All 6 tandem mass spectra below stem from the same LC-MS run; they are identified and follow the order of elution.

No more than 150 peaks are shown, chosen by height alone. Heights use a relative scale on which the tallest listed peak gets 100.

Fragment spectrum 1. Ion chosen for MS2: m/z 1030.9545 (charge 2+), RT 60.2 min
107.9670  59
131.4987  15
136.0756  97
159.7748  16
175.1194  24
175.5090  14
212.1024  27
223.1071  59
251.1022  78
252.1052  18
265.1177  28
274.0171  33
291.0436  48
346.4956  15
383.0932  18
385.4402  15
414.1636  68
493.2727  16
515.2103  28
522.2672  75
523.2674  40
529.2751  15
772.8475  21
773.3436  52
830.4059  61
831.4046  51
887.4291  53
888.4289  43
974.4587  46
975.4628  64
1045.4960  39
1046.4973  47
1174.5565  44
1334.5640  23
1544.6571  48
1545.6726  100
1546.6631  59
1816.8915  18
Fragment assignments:
175.1194 y1 +R
522.2672 y4 +PYS
830.4059 y7 +PPN
887.4291 y8 +G
974.4587 y9 +S
1045.4960 y10 +A
1544.6571 y15
772.8475 y15^2
251.1022 b2 +SY
414.1636 b3 +Y
515.2103 b4 +T
223.1071 a2
212.1024 PN internal
265.1177 YT internal
136.0756 Y immonium
252.1052 b2 isotope
523.2674 y4 isotope
773.3436 y15^2 isotope
831.4046 y7 isotope
888.4289 y8 isotope
975.4628 y9 isotope
1046.4973 y10 isotope
1545.6726 y15 isotope
1546.6631 y15 2nd isotope
Suggested sequence: SYYTPNC[Carbamidomethyl]GAASGPPNPYSR via the M+2 peak
Assignment confidence: fairly high, 95%
Not ruled out: SYYTPN[Deamidated]C[Carbamidomethyl]GAASGPPNPYSR via the M+1 peak, very low, 5%
The extra dalton could be deamidation or an isotope peak.
Formula: C89H127N25O30S

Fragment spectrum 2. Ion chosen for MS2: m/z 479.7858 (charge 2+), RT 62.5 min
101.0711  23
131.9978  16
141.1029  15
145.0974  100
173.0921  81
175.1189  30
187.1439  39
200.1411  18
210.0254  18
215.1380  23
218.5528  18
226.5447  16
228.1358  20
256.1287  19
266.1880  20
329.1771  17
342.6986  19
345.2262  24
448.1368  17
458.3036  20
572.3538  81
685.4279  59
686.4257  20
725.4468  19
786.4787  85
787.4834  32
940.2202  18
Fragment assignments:
175.1189 y1 +R
345.2262 y3 +GL
458.3036 y4 +L
572.3538 y5 +N
685.4279 y6 +I
786.4787 y7 +T
173.0921 b2 +TA
256.1287 b3-H2O
145.0974 a2
187.1439 TI-CO internal
200.1411 IN-CO internal
215.1380 TI internal
228.1358 IN internal
686.4257 y6 isotope
787.4834 y7 isotope
Suggested sequence: TATINLGLR
Assignment confidence: high, 99%
Formula: C41H75N13O13

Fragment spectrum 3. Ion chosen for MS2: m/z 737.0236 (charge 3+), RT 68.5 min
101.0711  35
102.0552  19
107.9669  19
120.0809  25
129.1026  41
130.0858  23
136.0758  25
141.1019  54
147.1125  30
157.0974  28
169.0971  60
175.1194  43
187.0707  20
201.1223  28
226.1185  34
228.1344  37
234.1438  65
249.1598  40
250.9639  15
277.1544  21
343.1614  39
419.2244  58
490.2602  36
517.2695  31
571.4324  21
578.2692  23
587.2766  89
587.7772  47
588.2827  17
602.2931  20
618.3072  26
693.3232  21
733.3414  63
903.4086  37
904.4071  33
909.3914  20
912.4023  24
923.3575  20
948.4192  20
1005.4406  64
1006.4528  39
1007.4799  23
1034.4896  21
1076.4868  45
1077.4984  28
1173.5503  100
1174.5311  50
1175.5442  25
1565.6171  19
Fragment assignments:
147.1125 y1 +K
234.1438 y2 +S
419.2244 y4 +GQ
490.2602 y5 +A
618.3072 y6 +Q
733.3414 y7 +D
948.4192 y9 +SQ
1005.4406 y10 +G
1076.4868 y11 +A
1173.5503 y12 +P
587.2766 y12^2
157.0974 b2 +VG
130.0858 y1-NH3
578.2692 y12-H2O^2
903.4086 b10-H2O
129.1026 a2
141.1019 PA-CO internal
169.0971 PA internal
187.0707 GE internal
201.1223 SI internal
226.1185 PAG internal
101.0711 Q immonium
102.0552 E immonium
120.0809 F immonium
587.7772 y12^2 isotope
588.2827 y12^2 2nd isotope
904.4071 b10-H2O isotope
1006.4528 y10 isotope
1077.4984 y11 isotope
Suggested sequence: VGESFGSIGSLPAGSQDQAGQSK via the M+2 peak
Assignment confidence: fairly high, 90%
Formula: C92H147N27O36

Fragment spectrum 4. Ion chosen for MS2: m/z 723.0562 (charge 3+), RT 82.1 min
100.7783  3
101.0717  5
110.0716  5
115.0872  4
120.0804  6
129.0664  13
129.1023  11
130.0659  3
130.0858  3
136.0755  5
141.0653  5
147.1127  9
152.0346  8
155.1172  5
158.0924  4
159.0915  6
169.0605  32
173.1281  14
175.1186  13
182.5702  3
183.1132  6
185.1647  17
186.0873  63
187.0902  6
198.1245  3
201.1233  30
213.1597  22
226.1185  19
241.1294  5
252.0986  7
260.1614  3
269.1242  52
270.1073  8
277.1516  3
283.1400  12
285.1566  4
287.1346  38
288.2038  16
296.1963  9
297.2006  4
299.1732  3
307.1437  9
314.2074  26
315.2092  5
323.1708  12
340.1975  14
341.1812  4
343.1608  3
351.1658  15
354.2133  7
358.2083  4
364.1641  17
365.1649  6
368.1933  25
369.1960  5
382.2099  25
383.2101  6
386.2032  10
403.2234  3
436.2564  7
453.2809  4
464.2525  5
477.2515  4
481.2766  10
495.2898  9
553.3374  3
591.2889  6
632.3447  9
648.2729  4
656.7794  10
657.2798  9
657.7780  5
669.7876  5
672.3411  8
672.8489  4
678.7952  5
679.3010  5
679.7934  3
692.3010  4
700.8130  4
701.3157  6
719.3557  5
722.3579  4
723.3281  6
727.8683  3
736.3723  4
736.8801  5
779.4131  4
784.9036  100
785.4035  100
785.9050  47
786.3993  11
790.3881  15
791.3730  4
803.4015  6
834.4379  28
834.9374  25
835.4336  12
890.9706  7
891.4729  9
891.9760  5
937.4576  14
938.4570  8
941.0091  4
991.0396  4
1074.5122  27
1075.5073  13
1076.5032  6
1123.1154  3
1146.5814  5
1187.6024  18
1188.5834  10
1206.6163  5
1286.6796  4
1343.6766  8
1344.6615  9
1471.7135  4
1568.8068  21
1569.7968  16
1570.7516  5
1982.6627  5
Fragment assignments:
147.1127 y1 +K
307.1437 y2 +C[Carbamidomethyl]
364.1641 y3 +G
477.2515 y4 +L
591.2889 y5 +N
719.3557 y6 +Q
790.3881 y7 +A
937.4576 y8 +F
1074.5122 y9 +H
1187.6024 y10 +I
1286.6796 y11 +V
1343.6766 y12 +G
672.3411 y12^2
736.3723 y13^2 +Q
1568.8068 y14 +P
784.9036 y14^2
834.4379 y15^2 +V
890.9706 y16^2 +I
991.0396 y18^2 +TV
186.0873 b2 +GQ
287.1346 b3 +T
386.2032 b4 +V
129.1023 y1-H2O
130.0858 y1-NH3
727.8683 y13-NH3^2
169.0605 b2-NH3
269.1242 b3-H2O
270.1073 b3-NH3
368.1933 b4-H2O
481.2766 b5-H2O
158.0924 a2
358.2083 a4
173.1281 TV-CO internal
183.1132 TV-H2O internal
185.1647 VI-CO internal
198.1245 PQ-CO internal
201.1233 TV internal
213.1597 VI internal
226.1185 PQ internal
283.1400 PQG internal
285.1566 QGV internal
296.1963 TVI-H2O internal
314.2074 TVI internal
382.2099 VPQG internal
495.2898 PQGVI internal
101.0717 Q immonium
110.0716 H immonium
120.0804 F immonium
187.0902 b2 isotope
297.2006 TVI-H2O internal isotope
315.2092 TVI internal isotope
365.1649 y3 isotope
369.1960 b4-H2O isotope
383.2101 VPQG internal isotope
672.8489 y12^2 isotope
736.8801 y13^2 isotope
785.4035 y14^2 isotope
785.9050 y14^2 2nd isotope
834.9374 y15^2 isotope
835.4336 y15^2 2nd isotope
891.4729 y16^2 isotope
891.9760 y16^2 2nd isotope
938.4570 y8 isotope
1075.5073 y9 isotope
1076.5032 y9 2nd isotope
1569.7968 y14 isotope
Suggested sequence: GQTVIVPQGVIHFAQNLGC[Carbamidomethyl]K via the M+1 peak
Assignment confidence: high, 99%
Formula: C96H156N28O27S

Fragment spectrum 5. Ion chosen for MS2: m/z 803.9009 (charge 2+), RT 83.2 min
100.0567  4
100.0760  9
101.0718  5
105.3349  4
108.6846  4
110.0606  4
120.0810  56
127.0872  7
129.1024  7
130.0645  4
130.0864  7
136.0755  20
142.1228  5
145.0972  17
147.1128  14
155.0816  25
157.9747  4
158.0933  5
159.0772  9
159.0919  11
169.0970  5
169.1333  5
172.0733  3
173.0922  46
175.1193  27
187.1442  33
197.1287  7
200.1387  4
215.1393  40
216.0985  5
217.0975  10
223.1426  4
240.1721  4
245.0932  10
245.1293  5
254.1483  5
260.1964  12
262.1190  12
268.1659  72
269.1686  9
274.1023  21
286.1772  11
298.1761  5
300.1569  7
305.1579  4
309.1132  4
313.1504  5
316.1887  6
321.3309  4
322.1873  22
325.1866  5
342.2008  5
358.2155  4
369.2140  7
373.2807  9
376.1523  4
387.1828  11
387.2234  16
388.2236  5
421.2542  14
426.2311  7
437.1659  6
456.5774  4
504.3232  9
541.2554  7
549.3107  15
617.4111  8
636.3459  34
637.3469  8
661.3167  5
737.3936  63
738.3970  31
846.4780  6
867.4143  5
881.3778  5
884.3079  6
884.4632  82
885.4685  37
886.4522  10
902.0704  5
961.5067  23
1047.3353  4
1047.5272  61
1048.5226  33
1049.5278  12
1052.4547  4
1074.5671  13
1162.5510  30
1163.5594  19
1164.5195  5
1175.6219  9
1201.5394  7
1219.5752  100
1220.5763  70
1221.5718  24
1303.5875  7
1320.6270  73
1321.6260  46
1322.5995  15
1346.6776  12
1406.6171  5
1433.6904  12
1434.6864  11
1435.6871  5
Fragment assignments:
175.1193 y1 +R
322.1873 y2 +F
421.2542 y3 +V
549.3107 y4 +Q
636.3459 y5 +S
737.3936 y6 +T
884.4632 y7 +F
1047.5272 y8 +Y
1162.5510 y9 +D
1219.5752 y10 +G
1320.6270 y11 +T
173.0922 b2 +AT
286.1772 b3 +L
387.2234 b4 +T
158.0933 y1-NH3
305.1579 y2-NH3
1303.5875 y11-NH3
155.0816 b2-H2O
268.1659 b3-H2O
369.2140 b4-H2O
426.2311 b5-H2O
145.0972 a2
159.0772 TG internal
187.1442 TL-CO internal
197.1287 TL-H2O internal
215.1393 TL internal
216.0985 SQ internal
274.1023 TGD internal
298.1761 TLT-H2O internal
316.1887 TLT internal
437.1659 TGDY internal
101.0718 Q immonium
120.0810 F immonium
136.0755 Y immonium
269.1686 b3-H2O isotope
388.2236 b4 isotope
637.3469 y5 isotope
738.3970 y6 isotope
885.4685 y7 isotope
1048.5226 y8 isotope
1049.5278 y8 2nd isotope
1163.5594 y9 isotope
1220.5763 y10 isotope
1221.5718 y10 2nd isotope
1321.6260 y11 isotope
Suggested sequence: ATLTGDYFTSQVFR via the M+1 peak
Assignment confidence: high, 99%
Formula: C73H108N18O23

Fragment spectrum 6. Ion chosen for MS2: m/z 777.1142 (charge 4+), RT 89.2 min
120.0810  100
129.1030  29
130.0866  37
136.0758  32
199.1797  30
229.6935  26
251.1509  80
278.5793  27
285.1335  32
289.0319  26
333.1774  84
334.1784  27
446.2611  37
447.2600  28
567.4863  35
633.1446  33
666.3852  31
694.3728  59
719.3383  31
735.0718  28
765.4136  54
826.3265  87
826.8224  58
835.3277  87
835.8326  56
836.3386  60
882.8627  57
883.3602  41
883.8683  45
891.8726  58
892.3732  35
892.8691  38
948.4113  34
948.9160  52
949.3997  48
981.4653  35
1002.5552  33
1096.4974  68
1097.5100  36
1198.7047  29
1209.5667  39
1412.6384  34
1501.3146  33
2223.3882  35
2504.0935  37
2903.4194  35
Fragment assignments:
333.1774 y3 +GEK
446.2611 y4 +I
694.3728 y6 +TF
765.4136 y7 +A
981.4653 y9 +DT
1096.4974 y10 +D
251.1509 b2 +LH
835.3277 b14^2
891.8726 b15^2 +I
948.4113 b16^2 +L
129.1030 y1-H2O
130.0866 y1-NH3
826.3265 b14-H2O^2
882.8627 b15-H2O^2
285.1335 HF internal
120.0810 F immonium
334.1784 y3 isotope
826.8224 b14-H2O^2 isotope
835.8326 b14^2 isotope
836.3386 b14^2 2nd isotope
883.3602 b15-H2O^2 isotope
883.8683 b15-H2O^2 2nd isotope
892.3732 b15^2 isotope
892.8691 b15^2 2nd isotope
948.9160 b16^2 isotope
1097.5100 y10 isotope
Suggested sequence: LHFHDC[Carbamidomethyl]FVHGC[Carbamidomethyl]DGSILLDDTATFIGEK via the M+1 peak
Assignment confidence: fairly high, 90%
Formula: C137H202N36O43S2

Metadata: The study covers Physcomitrium patens and Arabidopsis thaliana. The proteins had been digested by trypsin. Instrument for these spectra: Q Exactive.